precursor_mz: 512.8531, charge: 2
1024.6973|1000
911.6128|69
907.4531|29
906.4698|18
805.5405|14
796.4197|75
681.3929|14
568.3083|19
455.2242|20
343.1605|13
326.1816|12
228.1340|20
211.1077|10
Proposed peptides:
1. AILRRLVAL	60%
2. something unlisted	40%
Fragment annotation: 1024.6973 [precursor]; 805.5405 [b7-NH3]

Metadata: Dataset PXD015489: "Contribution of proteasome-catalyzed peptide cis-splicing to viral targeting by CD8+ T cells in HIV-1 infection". The material is from Homo sapiens. The study asks whether proteasome-catalyzed peptide cis-splicing generates HLA class I-bound HIV-1 epitopes on infected cells. HLA-I peptides were immunoprecipitated from HIV-1-infected and uninfected human cell lines (C8166 T cells and CD4.221 single HLA allele transfectants) and sequenced de novo by LC-MS/MS to find spliced viral peptides. Conditions of this sample: strain: C8166; material: T cell line cells; treatment: uninfected; extract: HLA class I-bound peptides (W6/32 immunoprecipitation). Digestion enzyme: none used. Measured on Orbitrap Fusion Lumos.